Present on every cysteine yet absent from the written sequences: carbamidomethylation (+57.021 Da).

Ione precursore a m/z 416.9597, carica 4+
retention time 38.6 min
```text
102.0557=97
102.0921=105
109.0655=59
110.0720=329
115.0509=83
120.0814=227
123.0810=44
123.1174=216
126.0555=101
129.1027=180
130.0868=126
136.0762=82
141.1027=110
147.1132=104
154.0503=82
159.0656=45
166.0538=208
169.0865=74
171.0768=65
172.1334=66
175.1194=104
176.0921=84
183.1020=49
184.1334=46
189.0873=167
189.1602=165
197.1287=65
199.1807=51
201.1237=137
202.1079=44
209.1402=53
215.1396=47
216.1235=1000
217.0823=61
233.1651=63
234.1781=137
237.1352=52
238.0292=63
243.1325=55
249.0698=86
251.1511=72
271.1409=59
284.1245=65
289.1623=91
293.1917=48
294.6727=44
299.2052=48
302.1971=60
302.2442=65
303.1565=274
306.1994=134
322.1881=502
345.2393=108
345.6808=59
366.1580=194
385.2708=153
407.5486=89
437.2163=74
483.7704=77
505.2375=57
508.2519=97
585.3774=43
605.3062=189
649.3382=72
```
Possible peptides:
  SEDIHVK[+114.0429]HPADFR: 0.99
Error: +1.8 ppm | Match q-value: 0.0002 | Source protein: Intermembrane lipid transfer protein VPS13C (VPS13C, Q709C8) | Order taken from the database: S1-E2, D3-I4, H5-H8
Assignments: 175.1194 y1 | 322.1881 y2 | 437.2163 y3 | 508.2519 y4 | 605.3062 y5 | 303.1565 y5^2+ | 407.5486 y9^3+ | 217.0823 b2 | 189.0873 a2 | 284.1245 internal-PAD | 102.0557 imm(E) | 110.0720 imm(H) | 120.0814 imm(F)

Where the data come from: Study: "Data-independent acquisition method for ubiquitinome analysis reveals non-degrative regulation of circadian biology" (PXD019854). Organism of origin: Homo sapiens. Sample details: strain: U2OS; material: cells; treatment: MG132 (proteasome inhibitor); dose: 10 µM; time: 4 h; medium: DMEM with 10% fetal bovine serum; extract: diGly (K-ε-GG) antibody enrichment; fraction: pool P1. Proteins were digested with trypsin. Instrument: Q Exactive; fragmentation: HCD.